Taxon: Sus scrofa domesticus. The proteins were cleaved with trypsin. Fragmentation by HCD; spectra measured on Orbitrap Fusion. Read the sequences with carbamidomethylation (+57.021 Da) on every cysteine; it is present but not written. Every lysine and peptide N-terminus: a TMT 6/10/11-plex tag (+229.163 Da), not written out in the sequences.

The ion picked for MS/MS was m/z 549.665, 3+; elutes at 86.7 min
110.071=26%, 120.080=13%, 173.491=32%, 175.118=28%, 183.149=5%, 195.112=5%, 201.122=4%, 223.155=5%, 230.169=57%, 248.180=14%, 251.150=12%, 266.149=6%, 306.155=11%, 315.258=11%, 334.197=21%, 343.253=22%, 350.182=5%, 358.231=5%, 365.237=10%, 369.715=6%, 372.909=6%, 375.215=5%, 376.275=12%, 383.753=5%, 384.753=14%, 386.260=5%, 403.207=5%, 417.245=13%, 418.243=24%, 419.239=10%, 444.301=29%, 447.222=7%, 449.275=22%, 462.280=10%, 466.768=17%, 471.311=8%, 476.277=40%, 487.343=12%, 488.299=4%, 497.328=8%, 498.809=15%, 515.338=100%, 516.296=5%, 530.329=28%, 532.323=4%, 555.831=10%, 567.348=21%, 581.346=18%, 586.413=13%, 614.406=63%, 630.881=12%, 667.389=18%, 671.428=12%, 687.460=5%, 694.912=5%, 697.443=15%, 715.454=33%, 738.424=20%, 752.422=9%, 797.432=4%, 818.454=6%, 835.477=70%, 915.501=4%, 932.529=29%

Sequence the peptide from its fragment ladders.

The precursor ion (m/z 549.665, charge 3+) has a neutral mass of 1645.973 Da.

From the C-terminus, the y series, with water plus one proton (19.018) as its origin:
y1 175.118: +156.100 = R
y3 417.245: +242.127 = a gap that fits E + L/I (order open)
y4 530.329: +113.084 = L/I
y5 667.389: +137.060 = H
y6 738.424: +71.035 = A
y7 835.477: +97.053 = P
y8 932.529: +97.052 = P
MH+ exceeds the last y ion by 714.45, corresponding to a gap (residues unknown)

Take a proton (1.007) as the start and read the b series from the N-terminus:
b1 343.253: +342.246 = L/I with the terminal +229.16
b2 444.301: +101.048 = T
b3 515.338: +71.037 = A
b4 614.406: +99.068 = V
b5 715.454: +101.048 = T

These steps get as far as LTAVTPPAHL<242.127>R, leaving the gaps open. L is written for L/I.

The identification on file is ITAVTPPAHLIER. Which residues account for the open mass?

242.127 = IE (calculated 242.127)
Calculated mass 1645.972 Da; observed 1645.973 Da.

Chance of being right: 99%
Peak labels:
110.071	immonium H
175.118	y1
195.112	internal PP
201.122	internal VT
223.155	internal HL-CO
230.169	whole tag
251.150	internal HL
266.149	internal PPA
306.155	internal PAH
315.258	a1
334.197	y5++
343.253	b1
369.715	y6++
403.207	internal PPAH
417.245	y3
418.243	y7++
419.239	internal PAHL
444.301	b2
466.768	y8++
487.343	a3
497.328	b3-H2O
515.338	b3
530.329	y4
532.323	internal PAHLI
586.413	a4
614.406	b4
667.389	y5
687.460	a5
697.443	b5-H2O
715.454	b5
738.424	y6
818.454	y7-NH3
835.477	y7
915.501	y8-NH3
932.529	y8